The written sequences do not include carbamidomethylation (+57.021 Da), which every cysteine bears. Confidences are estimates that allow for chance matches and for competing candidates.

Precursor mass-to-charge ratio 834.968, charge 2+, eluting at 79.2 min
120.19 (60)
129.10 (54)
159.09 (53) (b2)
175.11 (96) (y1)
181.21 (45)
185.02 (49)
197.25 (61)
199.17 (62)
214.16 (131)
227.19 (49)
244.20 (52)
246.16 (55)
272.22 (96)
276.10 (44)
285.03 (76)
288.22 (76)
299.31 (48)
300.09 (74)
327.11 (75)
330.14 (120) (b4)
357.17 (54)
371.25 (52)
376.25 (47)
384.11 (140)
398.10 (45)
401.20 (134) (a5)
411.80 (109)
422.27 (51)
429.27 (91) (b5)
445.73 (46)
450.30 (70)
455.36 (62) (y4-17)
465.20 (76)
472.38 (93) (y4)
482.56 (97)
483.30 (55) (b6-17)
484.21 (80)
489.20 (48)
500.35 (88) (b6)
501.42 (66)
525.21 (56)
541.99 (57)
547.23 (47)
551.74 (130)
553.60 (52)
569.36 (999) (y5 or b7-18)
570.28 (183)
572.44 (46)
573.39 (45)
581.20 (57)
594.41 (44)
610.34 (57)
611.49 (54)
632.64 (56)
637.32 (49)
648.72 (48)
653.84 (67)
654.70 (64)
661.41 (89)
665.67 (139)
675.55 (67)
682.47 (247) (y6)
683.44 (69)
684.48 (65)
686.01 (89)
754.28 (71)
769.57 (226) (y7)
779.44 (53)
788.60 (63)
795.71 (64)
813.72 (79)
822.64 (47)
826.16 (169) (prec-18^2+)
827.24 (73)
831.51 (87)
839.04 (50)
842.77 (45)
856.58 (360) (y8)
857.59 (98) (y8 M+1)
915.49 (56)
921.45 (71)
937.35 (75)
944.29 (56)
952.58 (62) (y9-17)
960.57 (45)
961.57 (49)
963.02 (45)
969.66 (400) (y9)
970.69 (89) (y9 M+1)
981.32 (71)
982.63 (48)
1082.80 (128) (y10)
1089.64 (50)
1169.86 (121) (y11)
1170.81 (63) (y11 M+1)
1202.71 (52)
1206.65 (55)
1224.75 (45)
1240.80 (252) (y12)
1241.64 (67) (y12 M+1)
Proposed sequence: TGGNVASILSSLPPTVR
Probability: 99%
Modified residues: none | Elemental formula: C72H125N21O24 | Calculated mass: 1667.9206 Da | Bond coverage: 11 of 16 | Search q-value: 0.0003 | Observed mass: 1667.921 Da

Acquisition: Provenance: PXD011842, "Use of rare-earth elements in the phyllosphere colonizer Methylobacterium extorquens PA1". The biological material was derived from Methylorubrum extorquens PA1. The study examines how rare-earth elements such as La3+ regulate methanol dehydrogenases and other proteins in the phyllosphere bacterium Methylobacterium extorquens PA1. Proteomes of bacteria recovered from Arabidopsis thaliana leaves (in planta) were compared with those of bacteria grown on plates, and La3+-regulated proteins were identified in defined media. Sample details: strain: PA1; material: bacterial cells. The sample was digested using trypsin. The instrument was Orbitrap Fusion, and the fragmentation method was HCD. Low-resolution MS/MS; allow 0.5 m/z on fragment masses.